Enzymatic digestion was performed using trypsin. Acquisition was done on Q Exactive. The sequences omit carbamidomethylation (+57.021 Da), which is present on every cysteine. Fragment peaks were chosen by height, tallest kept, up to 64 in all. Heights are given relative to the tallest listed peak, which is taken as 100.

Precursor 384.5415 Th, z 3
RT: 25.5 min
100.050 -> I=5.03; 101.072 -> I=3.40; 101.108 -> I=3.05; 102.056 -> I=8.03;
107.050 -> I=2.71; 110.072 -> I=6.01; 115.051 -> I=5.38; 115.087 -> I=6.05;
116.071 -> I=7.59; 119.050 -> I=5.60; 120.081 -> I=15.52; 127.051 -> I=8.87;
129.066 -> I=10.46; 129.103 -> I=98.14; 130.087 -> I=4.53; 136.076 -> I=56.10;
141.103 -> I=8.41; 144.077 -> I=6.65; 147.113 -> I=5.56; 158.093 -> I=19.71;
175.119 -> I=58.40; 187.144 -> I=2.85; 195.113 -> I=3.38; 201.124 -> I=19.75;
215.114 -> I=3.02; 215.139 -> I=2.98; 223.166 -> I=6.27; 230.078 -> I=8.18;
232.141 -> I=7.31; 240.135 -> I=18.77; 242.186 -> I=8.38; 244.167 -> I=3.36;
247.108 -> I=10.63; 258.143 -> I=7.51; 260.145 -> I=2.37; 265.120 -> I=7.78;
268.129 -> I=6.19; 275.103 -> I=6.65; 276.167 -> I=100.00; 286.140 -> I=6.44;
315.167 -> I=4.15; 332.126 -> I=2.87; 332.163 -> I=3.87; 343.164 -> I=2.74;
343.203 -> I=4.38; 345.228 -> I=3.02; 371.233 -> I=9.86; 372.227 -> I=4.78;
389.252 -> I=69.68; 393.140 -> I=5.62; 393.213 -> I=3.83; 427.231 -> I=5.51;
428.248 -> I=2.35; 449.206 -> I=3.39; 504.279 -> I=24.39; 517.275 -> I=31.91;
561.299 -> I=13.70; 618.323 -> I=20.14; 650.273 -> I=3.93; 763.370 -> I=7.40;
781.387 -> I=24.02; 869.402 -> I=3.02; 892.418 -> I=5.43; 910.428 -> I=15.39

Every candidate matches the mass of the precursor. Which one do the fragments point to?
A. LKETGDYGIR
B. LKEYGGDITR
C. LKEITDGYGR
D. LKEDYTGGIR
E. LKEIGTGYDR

The answer is LKEYGGDITR, option B. Counting the matched b and y ions gives 6 for A, 11 for B, 6 for C, 6 for D and 5 for E.

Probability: 99%
Fragment ions: 101.108 [imm(K)], 102.056 [imm(E)], 115.051 [int(GG)], 136.076 [imm(Y)], 158.093 [y1-NH3], 175.119 [y1], 187.144 [int(IT-CO)], 215.139 [int(IT)], 230.078 [int(GGD)], 240.135 [int(KE-H2O)], 242.186 [b2], 258.143 [int(KE)], 276.167 [y2], 286.140 [int(GDI)], 343.164 [int(GGDI)], 371.233 [b3], 372.227 [y3-NH3], 389.252 [y3], 393.140 [int(YGGD)], 504.279 [y4], 561.299 [y5], 618.323 [y6], 763.370 [b7], 781.387 [y7], 892.418 [y8-H2O], 910.428 [y8]